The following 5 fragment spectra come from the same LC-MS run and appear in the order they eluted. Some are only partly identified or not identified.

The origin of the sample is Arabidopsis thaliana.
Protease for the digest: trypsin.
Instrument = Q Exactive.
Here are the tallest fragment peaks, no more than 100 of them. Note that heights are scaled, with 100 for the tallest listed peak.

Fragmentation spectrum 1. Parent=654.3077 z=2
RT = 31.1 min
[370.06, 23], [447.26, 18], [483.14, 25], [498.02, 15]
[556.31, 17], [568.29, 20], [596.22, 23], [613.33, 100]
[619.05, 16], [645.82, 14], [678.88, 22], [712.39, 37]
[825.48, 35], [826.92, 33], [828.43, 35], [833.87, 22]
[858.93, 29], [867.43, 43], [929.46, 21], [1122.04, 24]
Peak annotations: nothing assigned
Rank 1: no peptide assigned

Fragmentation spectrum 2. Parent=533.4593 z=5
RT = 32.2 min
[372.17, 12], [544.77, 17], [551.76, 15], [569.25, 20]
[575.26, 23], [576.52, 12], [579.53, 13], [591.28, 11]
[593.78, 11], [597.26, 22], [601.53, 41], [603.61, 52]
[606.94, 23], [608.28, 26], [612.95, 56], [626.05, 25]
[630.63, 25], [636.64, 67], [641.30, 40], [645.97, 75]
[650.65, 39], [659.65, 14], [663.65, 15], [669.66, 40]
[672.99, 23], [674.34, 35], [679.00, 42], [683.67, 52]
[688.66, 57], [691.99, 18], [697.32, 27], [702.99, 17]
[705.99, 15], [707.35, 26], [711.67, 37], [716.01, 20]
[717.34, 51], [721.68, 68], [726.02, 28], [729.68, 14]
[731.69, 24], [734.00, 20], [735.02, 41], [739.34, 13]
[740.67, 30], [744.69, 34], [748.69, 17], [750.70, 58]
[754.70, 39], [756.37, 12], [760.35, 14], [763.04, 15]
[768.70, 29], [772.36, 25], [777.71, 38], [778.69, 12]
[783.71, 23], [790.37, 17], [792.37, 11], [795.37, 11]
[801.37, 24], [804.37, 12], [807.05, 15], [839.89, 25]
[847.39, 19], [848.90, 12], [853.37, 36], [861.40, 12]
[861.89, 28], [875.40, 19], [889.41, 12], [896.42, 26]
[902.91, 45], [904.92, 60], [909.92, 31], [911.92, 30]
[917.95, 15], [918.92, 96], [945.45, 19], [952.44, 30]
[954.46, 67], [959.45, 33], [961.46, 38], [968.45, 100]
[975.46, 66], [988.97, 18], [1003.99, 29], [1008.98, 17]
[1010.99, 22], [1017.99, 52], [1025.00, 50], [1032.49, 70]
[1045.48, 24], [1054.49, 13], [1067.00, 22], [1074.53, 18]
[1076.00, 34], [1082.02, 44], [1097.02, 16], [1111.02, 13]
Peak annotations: nothing assigned
Rank 1: no confident match

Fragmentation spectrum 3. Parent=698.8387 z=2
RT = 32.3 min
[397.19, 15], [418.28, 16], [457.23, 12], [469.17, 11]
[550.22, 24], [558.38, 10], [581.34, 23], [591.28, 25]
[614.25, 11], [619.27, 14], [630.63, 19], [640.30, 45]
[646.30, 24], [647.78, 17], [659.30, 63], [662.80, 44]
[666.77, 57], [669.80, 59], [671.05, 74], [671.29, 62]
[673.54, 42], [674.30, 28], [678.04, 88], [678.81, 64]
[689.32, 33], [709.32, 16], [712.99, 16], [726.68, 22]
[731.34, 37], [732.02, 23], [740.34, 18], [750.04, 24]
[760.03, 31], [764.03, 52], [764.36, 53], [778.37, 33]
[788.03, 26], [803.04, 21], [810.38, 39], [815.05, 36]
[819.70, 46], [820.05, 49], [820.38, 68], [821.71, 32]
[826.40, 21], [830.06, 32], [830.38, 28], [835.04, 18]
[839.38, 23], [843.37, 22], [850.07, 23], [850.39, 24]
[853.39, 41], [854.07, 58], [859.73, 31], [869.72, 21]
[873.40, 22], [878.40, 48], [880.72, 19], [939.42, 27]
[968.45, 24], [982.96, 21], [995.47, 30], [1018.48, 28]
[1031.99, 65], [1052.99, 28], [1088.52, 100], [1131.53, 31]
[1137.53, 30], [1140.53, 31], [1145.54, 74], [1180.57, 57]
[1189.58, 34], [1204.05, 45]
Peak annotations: nothing assigned
Rank 1: unidentified

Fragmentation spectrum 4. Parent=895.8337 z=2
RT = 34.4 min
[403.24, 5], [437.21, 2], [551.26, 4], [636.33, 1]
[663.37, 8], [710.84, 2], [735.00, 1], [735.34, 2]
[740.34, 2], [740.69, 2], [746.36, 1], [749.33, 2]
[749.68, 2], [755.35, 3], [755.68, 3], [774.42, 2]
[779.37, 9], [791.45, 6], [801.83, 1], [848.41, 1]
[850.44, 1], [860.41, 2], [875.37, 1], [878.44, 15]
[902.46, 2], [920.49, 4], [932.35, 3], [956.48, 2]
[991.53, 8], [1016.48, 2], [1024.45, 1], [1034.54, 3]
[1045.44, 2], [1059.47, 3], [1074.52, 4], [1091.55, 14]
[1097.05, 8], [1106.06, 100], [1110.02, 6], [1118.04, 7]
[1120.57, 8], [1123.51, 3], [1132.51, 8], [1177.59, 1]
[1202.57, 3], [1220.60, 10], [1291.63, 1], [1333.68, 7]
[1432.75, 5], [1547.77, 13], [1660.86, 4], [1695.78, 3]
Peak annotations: nothing assigned
Rank 1: unknown

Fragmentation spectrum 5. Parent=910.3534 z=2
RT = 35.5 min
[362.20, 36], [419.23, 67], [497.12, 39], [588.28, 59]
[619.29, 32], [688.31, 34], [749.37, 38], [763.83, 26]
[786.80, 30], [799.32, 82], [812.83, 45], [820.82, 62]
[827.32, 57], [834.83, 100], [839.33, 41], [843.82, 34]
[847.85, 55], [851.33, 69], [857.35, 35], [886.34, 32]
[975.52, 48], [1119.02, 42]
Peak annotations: nothing assigned
Rank 1: unidentified